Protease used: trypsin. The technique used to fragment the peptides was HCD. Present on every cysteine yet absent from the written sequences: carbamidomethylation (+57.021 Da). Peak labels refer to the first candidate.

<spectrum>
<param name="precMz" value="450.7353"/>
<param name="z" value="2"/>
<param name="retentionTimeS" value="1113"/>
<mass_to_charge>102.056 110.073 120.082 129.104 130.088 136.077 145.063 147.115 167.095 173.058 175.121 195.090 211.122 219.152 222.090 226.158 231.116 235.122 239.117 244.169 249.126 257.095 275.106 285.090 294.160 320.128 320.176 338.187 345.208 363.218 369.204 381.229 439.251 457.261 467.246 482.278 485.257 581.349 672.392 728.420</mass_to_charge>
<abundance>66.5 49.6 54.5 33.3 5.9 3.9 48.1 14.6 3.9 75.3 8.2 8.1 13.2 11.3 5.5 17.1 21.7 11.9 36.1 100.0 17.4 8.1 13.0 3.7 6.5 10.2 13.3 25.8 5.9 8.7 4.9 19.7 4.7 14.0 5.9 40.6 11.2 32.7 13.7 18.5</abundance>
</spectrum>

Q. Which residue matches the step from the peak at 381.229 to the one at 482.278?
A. Observed 101.049, residue mass 101.048, matched to threonine (T).

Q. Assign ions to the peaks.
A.
| m/z | ion |
|---|---|
| 147.115 | y1 |
| 244.169 | y2 |
| 381.229 | y3 |
| 482.278 | y4 |
| 581.349 | y5 |
| 728.420 | y6 |
| 173.058 | b1 |
| 320.128 | b2 |
| 129.104 | y1-H2O |
| 130.088 | y1-NH3 |
| 226.158 | y2-H2O |
| 363.218 | y3-H2O |
| 145.063 | a1 |
| 211.122 | internal TH-CO |
| 235.122 | internal HP |
| 239.117 | internal TH |
| 320.176 | internal VTH-H2O |
| 338.187 | internal VTH |
| 485.257 | internal FVTH |
| 102.056 | imm E |
| 110.073 | imm H |
| 120.082 | imm F |

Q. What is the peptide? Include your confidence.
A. [Carbamyl]-EFVTHPK
Assignment confidence: 0.99

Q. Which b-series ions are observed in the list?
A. b1 and b2.

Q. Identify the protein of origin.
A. Cytosol aminopeptidase (LAP3, P28838), residues 470 to 476.

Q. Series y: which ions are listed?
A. y1, y2, y3, y4, y5 and y6.

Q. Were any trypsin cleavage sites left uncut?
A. No missed sites.